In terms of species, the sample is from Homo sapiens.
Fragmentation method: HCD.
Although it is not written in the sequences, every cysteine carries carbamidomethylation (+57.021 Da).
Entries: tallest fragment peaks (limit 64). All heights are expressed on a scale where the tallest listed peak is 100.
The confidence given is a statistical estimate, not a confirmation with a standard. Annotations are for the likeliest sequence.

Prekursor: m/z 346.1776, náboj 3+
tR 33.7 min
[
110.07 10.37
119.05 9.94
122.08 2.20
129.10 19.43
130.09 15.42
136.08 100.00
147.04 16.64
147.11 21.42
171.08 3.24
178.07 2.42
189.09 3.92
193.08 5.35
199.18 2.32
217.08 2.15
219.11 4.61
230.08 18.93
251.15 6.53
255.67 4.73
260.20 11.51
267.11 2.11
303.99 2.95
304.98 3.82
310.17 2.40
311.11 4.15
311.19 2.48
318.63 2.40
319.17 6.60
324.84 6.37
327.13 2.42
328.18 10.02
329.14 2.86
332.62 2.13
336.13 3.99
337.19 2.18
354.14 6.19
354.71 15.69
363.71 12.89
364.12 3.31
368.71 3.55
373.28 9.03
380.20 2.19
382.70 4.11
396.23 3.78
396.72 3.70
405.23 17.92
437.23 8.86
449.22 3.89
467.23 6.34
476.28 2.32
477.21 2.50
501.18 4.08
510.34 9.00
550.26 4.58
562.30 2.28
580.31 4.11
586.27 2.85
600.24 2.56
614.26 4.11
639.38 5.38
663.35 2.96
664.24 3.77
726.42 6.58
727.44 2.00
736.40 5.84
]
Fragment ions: 147.11 is y1 | 260.20 is y2 | 373.28 is y3 | 510.34 is y4 | 255.67 is y4^2+ | 639.38 is y5 | 726.42 is y6 | 363.71 is y6^2+ | 437.23 is y7^2+ | 311.11 is b2 | 664.24 is b5 | 332.62 is b5^2+ | 129.10 is y1-18 | 130.09 is y1-17 | 311.19 is y5-18^2+ | 354.71 is y6-18^2+ | 405.23 is y7-64^2+ | 600.24 is b5-64 | 324.84 is precursor-64^3+ | 189.09 is internal SE-28 | 217.08 is internal SE | 251.15 is internal HL | 267.11 is internal EH | 336.13 is internal SEH-18 | 354.14 is internal SEH | 380.20 is internal EHL | 467.23 is internal SEHL | 501.18 is internal M[Oxidation]SEH | 110.07 is imm(H) | 136.08 is imm(Y)
Ranked matches: {"YM[Oxidation]SEHLLK": "secure, 99%"}
Elemental formula: C46H73N11O14S
Calculated mass: 1035.5059 Da
Precursor error: +4.9 ppm
Explained intensity: 68%
Backbone bonds with an ion: 7 of 7
Taxon: Homo sapiens
Measured neutral mass: 1035.511 Da
Stretches of unproven order: none